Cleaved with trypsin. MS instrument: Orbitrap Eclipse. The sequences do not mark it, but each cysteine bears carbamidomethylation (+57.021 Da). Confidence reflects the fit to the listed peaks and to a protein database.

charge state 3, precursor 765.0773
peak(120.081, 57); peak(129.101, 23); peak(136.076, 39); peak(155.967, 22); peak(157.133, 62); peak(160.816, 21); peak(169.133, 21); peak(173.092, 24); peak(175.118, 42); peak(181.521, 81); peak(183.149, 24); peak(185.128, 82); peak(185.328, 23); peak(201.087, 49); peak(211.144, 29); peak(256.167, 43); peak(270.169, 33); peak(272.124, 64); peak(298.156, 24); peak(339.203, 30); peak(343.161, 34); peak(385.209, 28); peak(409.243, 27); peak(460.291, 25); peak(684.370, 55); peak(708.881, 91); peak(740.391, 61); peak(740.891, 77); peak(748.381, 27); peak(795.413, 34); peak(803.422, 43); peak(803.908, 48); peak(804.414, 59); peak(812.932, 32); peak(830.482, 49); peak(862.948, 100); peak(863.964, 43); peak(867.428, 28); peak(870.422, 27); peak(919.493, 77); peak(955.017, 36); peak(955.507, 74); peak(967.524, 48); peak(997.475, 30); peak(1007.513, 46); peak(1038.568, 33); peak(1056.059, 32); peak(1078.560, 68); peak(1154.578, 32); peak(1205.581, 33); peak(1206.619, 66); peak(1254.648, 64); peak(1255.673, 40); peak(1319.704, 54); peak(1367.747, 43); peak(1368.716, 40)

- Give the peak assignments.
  {"157.133": "a2", "175.118": "y1", "185.128": "b2", "256.167": "b3", "272.124": "internal-AAE", "343.161": "internal-AAEA", "385.209": "b4", "460.291": "y4", "684.370": "y12^2+", "803.422": "y14-H2O^2+", "803.908": "y14-NH3^2+", "804.414": "y14-NH3^2+ 13C", "830.482": "y7", "862.948": "y15^2+", "919.493": "y16^2+", "955.017": "y17^2+", "967.524": "y8", "1038.568": "y9", "1254.648": "y11", "1255.673": "b12", "1367.747": "y12"}

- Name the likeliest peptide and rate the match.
  LAAEALTQQLTDAHQEIATLR - secure, 99%

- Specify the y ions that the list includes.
  y1, y4, y7, y8, y9, y11, y12, y15, y16 and y17.

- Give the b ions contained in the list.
  b2, b3, b4 and b12.

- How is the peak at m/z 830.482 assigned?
  m/z 830.482 is y7: the last 7 residues (QEIATLR), charge 1+.